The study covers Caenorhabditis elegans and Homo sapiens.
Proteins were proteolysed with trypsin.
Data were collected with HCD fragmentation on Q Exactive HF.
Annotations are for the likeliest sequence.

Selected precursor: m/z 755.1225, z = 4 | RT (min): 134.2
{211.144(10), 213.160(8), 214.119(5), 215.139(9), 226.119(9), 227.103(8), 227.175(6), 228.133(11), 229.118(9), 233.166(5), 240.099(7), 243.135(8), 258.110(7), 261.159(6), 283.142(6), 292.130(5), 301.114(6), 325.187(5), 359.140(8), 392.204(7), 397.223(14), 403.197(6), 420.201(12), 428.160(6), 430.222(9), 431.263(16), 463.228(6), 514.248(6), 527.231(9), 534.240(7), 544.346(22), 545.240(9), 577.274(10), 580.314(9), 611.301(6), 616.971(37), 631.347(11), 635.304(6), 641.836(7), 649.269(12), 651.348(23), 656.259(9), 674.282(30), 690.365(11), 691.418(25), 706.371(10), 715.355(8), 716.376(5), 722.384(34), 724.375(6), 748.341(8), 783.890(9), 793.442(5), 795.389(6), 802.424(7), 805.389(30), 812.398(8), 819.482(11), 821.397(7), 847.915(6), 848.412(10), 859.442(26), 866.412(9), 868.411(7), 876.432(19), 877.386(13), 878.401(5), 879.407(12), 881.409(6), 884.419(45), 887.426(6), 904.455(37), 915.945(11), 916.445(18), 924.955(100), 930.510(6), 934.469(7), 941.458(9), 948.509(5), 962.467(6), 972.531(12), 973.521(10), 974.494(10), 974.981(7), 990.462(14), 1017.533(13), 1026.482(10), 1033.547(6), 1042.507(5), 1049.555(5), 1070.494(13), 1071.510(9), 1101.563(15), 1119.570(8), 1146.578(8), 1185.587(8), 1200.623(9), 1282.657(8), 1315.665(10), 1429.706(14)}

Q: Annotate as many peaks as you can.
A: 211.14 (internal PL) | 215.14 (internal EL-CO) | 226.12 (internal PGA) | 227.10 (internal EP) | 229.12 (internal VE) | 243.14 (internal EL) | 283.14 (internal PGAG) | 325.19 (internal VPGA) | 359.14 (b3) | 397.22 (internal PLW) | 420.20 (internal PGAGH) | 428.16 (b4-H2O) | 430.22 (y7(2+)) | 514.25 (internal PTSVE) | 527.23 (b5-H2O) | 534.24 (internal PGAGHN) | 545.24 (b5) | 580.31 (y4) | 611.30 (internal PTSVEP) | 616.97 (y17(3+)) | 651.35 (y5) | 674.28 (b6) | 715.36 (y12(2+)) | 722.38 (y6) | 783.89 (y13(2+)) | 812.40 (y14(2+)) | 847.92 (y15(2+)) | 848.41 (y15(2+)+i) | 859.44 (y7) | 866.41 (b8-H2O) | 876.43 (y16(2+)) | 884.42 (b8) | 915.95 (y17-H2O(2+)) | 916.45 (y17-NH3(2+)) | 924.96 (y17(2+)) | 972.53 (y8) | 974.49 (y18(2+)) | 1042.51 (a9) | 1070.49 (b9) | 1071.51 (b20-NH3(2+)) | 1101.56 (y9) | 1315.67 (y11) | 1429.71 (y12)

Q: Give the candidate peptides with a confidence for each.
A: C[+57.0215]PTSVEPLWVPGAGHNDVELHAAYLER (confidence 0.99)

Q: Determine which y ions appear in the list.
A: y4, y5, y6, y7, y8, y9, y11, y12, y13, y14, y15, y16, y17 and y18.

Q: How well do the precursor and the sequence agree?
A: We calculate m/z 755.1198, so the error is +3.6 ppm.

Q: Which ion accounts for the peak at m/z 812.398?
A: Ion y14(2+) is the peak at m/z 812.398: the last 14 residues (GHNDVELHAAYLER), charge 2+.